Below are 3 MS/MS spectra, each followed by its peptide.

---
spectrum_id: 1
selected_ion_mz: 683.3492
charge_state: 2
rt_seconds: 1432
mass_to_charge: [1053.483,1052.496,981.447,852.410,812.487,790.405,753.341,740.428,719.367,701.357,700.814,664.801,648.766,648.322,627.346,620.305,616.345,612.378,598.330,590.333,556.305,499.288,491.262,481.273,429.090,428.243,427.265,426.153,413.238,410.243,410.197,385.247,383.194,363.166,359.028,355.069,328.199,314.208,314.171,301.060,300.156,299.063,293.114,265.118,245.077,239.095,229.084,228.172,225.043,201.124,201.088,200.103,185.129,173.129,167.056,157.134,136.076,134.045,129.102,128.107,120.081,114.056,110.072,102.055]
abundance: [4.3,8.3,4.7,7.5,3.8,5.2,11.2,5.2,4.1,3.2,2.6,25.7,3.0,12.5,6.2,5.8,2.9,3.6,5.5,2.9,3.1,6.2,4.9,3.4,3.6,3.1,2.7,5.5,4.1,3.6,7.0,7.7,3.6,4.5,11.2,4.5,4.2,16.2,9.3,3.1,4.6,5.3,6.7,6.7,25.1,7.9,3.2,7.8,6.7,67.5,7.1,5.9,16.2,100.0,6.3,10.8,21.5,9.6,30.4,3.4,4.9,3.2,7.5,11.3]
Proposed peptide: SIIAEVKAQYED
Estimated probability: 0.99
Other contenders: none
Mods: none
Precursor mass error: +1.1 ppm
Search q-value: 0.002
Residues the ladder does not order: S1-I2, K7-A8, Y10-E11
Peak labels:
102.055,imm(E)
134.045,y1
136.076,imm(Y)
157.134,internal IA-CO
173.129,a2
185.129,internal IA
200.103,internal AQ
201.088,internal AE
201.124,b2
228.172,internal VK
245.077,y2-H2O
265.118,internal YE-CO
293.114,internal YE
300.156,internal AEV
314.171,internal IAE
314.208,b3
328.199,internal KAQ
363.166,internal AQY
385.247,b4
413.238,internal IAEV
426.153,y3
427.265,internal VKAQ
491.262,internal KAQY
753.341,y6
812.487,b8
852.410,y7
981.447,y8
1052.496,y9

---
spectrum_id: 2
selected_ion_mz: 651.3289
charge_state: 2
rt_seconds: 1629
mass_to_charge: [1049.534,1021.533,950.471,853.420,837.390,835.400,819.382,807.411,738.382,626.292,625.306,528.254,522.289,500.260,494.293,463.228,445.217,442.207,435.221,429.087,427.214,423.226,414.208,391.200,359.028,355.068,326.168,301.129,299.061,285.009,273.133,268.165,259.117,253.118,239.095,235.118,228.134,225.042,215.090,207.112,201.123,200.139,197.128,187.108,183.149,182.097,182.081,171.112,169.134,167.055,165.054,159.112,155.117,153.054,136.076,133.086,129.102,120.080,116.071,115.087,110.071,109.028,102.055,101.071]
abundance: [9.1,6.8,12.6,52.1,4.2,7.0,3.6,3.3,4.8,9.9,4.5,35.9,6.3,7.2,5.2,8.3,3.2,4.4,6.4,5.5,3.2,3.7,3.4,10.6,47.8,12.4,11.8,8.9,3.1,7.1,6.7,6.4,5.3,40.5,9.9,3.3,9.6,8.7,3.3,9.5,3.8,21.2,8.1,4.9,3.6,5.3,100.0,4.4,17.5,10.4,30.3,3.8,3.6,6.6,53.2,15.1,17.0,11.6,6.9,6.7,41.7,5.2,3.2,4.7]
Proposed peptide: NIYHPLDPVAY
Estimated probability: 0.99
Other contenders: none
Mods: none
Precursor mass error: -1.5 ppm
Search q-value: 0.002
Residues the ladder does not order: N1-I2, L6-D7
Peak labels:
110.071,imm(H)
136.076,imm(Y)
169.134,internal PV-CO
171.112,internal VA
182.081,y1
197.128,internal PV
200.139,a2
228.134,b2
235.118,internal HP
253.118,y2
268.165,internal PVA
273.133,internal YH-CO
301.129,internal YH
326.168,internal PLD
391.200,b3
423.226,internal PLDP
427.214,b7++
463.228,internal HPLD
500.260,a4
522.289,internal PLDPV
528.254,b4
625.306,b5
835.400,b7-H2O
853.420,b7
950.471,b8
1049.534,b9

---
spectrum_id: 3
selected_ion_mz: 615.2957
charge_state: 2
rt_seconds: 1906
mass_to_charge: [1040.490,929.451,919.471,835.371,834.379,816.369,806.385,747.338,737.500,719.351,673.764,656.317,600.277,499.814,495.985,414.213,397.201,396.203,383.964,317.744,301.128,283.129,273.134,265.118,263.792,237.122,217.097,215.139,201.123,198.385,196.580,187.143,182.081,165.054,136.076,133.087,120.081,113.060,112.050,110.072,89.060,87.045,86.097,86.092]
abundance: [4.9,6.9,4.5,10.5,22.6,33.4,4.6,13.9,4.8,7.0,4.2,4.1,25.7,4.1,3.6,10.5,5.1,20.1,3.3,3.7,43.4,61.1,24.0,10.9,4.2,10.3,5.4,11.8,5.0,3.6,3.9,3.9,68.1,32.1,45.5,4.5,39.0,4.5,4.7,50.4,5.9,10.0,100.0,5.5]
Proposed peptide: HYLGEFSITY
Estimated probability: 0.98
Other contenders: none
Mods: none
Precursor mass error: +0.3 ppm
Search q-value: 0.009
Residues the ladder does not order: H1-Y2, G4-E5
Peak labels:
86.097,imm(L/I)
110.072,imm(H)
120.081,imm(F)
136.076,imm(Y)
182.081,y1
187.143,internal IT-CO
201.123,internal SI
215.139,internal IT
265.118,y2-H2O
273.134,a2
283.129,y2
301.128,b2
396.203,b3-H2O
414.213,b3
600.277,b5
719.351,a6
747.338,b6
806.385,a7
816.369,y7
834.379,b7

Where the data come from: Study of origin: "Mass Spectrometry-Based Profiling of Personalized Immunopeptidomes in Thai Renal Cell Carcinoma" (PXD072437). The sample was prepared from Homo sapiens. The peptides under study were measured in the absence of a protease digestion step. MS instrument: Q Exactive HF.